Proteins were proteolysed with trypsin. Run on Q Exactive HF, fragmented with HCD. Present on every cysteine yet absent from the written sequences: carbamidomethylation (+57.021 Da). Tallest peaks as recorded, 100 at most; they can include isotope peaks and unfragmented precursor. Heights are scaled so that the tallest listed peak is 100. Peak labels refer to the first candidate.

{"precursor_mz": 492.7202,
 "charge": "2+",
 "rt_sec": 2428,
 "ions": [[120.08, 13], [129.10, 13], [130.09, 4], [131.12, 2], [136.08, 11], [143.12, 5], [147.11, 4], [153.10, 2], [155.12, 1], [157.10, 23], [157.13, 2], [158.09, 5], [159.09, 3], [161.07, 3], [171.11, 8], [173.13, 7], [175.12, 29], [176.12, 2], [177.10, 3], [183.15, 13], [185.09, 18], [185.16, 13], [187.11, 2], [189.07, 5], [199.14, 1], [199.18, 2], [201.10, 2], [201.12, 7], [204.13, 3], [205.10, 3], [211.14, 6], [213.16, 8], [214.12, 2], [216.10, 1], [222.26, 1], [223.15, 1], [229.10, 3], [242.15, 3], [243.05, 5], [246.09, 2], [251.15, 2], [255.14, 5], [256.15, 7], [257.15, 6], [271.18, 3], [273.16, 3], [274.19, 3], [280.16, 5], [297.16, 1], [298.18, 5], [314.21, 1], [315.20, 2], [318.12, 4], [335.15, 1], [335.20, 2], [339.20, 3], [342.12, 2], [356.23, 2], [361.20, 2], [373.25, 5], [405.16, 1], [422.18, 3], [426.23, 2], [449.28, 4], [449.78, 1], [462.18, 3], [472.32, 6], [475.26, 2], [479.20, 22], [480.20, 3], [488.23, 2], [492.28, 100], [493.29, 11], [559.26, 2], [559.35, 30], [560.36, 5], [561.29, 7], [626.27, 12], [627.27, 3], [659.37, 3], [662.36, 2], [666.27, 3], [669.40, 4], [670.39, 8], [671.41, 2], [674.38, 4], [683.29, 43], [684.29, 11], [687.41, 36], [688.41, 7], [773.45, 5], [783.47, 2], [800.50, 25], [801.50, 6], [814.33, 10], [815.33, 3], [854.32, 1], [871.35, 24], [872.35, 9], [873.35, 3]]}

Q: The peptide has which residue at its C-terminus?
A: The residue is arginine (R).

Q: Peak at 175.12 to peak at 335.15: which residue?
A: The separation is 160.03, consistent with cysteine (C) with carbamidomethylation at residue mass 160.03.

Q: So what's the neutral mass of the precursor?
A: 983.426 Da, which is the difference m/z − 1.00728 multiplied by 2.

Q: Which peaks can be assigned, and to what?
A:
y1 +R 175.12
y2 +C 335.15
y3 +S 422.18
y4 +G 479.20
y5 +F 626.27
y6 +G 683.29
y7 +M 814.33
y8 +G 871.35
b2 +LG 171.11
y1-NH3 158.09
y2-NH3 318.12
y3-NH3 405.16
y4-NH3 462.18
y6-NH3 666.27
b2-H2O 153.10
b5-H2O 488.23
a2 143.12
internal-GMG 246.09
imm(F) 120.08
y1 13C 176.12
y4 13C 480.20
y5 13C 627.27
y6 13C 684.29
y7 13C 815.33
y8 13C 872.35
y8 13C2 873.35

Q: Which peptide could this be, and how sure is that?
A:
- LGMGFGSCR	99%
Further peaks fit a co-eluting peptide: SPLQSVVVR, 2+, precursor 492.79. Ions: b2 185.09, y2 274.19, b3 298.18, y3 373.25, b4 426.23, y4 472.32, y5 559.35, y6 687.41, y7 800.50